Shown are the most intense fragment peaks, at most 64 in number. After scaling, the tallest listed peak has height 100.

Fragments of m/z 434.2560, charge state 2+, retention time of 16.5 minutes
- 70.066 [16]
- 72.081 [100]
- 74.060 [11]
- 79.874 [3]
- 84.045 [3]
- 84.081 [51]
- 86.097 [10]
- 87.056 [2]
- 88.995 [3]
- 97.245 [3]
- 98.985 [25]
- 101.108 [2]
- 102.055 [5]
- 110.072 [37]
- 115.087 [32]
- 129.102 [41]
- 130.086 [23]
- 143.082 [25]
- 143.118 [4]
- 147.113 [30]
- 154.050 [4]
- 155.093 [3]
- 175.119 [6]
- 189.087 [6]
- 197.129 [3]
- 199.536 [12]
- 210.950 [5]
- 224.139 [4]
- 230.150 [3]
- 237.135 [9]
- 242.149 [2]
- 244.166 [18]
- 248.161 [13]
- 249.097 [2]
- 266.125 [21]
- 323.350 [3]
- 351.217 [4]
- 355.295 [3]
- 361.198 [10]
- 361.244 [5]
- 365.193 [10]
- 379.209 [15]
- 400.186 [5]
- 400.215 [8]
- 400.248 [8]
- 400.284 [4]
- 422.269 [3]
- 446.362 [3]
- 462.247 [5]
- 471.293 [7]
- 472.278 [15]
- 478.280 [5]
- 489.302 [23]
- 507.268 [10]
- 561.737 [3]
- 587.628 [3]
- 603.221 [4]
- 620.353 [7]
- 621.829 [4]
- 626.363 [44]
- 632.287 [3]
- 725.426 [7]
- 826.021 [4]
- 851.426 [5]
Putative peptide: AAVHQLTK
Confidence: very high, 99%
Formula: C38H66N12O11
Monoisotopic mass: 866.4974 Da
Error: +0.1 ppm
Cleavages seen: 6 of 7
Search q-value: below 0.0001
Protein: Dihydropteridine reductase (G4VCD7)
Position in protein: 148-155
Measured neutral mass: 866.497 Da
Order taken from the database: none
Ion assignments:
- 70.066 [16] "?"
- 72.081 [100] "V immonium"
- 74.060 [11] "T immonium"
- 79.874 [3] "?"
- 84.045 [3] "Q-NH3 immonium"
- 84.081 [51] "K-NH3 immonium"
- 86.097 [10] "L/I immonium"
- 87.056 [2] "?"
- 88.995 [3] "?"
- 97.245 [3] "?"
- 98.985 [25] "?"
- 101.108 [2] "K immonium"
- 102.055 [5] "?"
- 110.072 [37] "H immonium"
- 115.087 [32] "a2+"
- 129.102 [41] "y1-H2O+"
- 130.086 [23] "y1-NH3+"
- 143.082 [25] "b2+"
- 143.118 [4] "?"
- 147.113 [30] "y1+"
- 154.050 [4] "?"
- 155.093 [3] "?"
- 175.119 [6] "?"
- 189.087 [6] "?"
- 197.129 [3] "?"
- 199.536 [12] "?"
- 210.950 [5] "?"
- 224.139 [4] "b3-H2O+"
- 230.150 [3] "y2-H2O+"
- 237.135 [9] "internal-VH"
- 242.149 [2] "b3+"
- 244.166 [18] "?"
- 248.161 [13] "y2+"
- 249.097 [2] "?"
- 266.125 [21] "internal-HQ"
- 323.350 [3] "?"
- 351.217 [4] "a4+"
- 355.295 [3] "?"
- 361.198 [10] "?"
- 361.244 [5] "y3+"
- 365.193 [10] "internal-VHQ"
- 379.209 [15] "b4+"
- 400.186 [5] "?"
- 400.215 [8] "?"
- 400.248 [8] "?"
- 400.284 [4] "?"
- 422.269 [3] "?"
- 446.362 [3] "?"
- 462.247 [5] "?"
- 471.293 [7] "y4-H2O+"
- 472.278 [15] "y4-NH3+"
- 478.280 [5] "internal-VHQL"
- 489.302 [23] "y4+"
- 507.268 [10] "b5+"
- 561.737 [3] "?"
- 587.628 [3] "?"
- 603.221 [4] "?"
- 620.353 [7] "b6+"
- 621.829 [4] "?"
- 626.363 [44] "y5+"
- 632.287 [3] "?"
- 725.426 [7] "y6+"
- 826.021 [4] "?"
- 851.426 [5] "?"

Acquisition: The sample under study is from Schistosoma mansoni. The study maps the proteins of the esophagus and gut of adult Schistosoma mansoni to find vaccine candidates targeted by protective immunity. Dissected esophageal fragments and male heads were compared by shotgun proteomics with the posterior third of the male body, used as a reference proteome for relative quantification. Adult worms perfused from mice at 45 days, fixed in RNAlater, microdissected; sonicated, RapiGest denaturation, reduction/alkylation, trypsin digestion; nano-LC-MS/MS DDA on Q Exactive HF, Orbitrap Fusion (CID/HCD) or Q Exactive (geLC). Sample details: material: esophageal fragment; time: adult, 45 days after mouse infection. Proteins were cut into peptides with trypsin.